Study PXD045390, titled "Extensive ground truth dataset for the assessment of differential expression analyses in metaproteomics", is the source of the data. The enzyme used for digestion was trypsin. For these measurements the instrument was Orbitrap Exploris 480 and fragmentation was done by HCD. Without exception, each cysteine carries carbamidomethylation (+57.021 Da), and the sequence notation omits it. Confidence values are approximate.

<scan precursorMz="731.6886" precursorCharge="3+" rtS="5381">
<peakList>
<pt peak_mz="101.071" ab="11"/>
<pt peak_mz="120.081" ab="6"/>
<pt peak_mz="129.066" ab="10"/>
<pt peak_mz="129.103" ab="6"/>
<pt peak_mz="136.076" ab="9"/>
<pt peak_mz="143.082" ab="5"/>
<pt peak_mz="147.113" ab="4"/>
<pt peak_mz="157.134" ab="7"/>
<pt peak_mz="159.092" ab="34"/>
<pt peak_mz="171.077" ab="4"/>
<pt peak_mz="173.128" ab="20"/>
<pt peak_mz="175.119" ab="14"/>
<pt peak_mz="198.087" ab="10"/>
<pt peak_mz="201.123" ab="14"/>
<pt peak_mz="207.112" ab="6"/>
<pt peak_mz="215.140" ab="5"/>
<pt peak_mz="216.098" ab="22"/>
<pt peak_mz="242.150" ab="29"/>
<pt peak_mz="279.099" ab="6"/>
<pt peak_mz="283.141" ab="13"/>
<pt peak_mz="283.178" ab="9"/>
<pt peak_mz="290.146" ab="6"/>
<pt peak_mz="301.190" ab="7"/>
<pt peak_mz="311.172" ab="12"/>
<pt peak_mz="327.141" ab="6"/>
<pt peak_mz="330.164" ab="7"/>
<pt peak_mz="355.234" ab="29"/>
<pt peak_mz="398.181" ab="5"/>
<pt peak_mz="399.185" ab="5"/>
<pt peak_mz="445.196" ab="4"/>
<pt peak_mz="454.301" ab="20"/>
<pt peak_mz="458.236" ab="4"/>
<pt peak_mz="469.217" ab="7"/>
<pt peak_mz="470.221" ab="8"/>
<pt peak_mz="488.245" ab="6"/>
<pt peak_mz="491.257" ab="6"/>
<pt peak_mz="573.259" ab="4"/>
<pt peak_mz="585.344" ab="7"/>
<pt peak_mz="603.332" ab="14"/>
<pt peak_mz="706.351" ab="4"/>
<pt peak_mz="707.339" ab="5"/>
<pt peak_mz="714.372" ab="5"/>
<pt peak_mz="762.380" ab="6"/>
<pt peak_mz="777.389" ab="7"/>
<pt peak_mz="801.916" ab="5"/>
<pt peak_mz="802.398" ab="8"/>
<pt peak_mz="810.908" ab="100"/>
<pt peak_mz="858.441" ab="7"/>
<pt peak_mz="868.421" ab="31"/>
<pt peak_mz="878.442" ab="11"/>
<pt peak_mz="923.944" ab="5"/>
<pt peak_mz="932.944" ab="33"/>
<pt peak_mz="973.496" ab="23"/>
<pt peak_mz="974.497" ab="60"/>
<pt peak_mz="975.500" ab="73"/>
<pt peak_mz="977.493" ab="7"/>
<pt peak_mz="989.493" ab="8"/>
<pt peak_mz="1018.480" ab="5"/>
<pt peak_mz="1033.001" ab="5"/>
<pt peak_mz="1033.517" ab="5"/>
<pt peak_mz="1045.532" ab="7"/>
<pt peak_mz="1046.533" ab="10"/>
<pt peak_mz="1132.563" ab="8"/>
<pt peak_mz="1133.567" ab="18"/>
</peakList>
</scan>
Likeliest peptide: GASLEDPSGLFNSSLDGNTRR
How sure: 0.90
Explained intensity: 36%
Bonds covered: 8 of 20
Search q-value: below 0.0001
Measured neutral mass: 2192.044 Da
Order taken from the database: G1-A2, S8-D16, G17-R20
Explained peaks:
- y1 +R, 175.12
- y5, 603.33
- y14^2+, 762.38
- y15^2+ +P, 810.91
- y16^2+ +D, 868.42
- y17^2+ +E, 932.94
- y18^2+ +L, 989.49
- y19^2+ +S, 1033.00
- b2 +GA, 129.07
- b3 +S, 216.10
- y15-17^2+, 802.40
- y17-18^2+, 923.94
- b3-18, 198.09
- b4-18, 311.17
- a2, 101.07
- internal SLE, 330.16
- internal SLED, 445.20
- F immonium, 120.08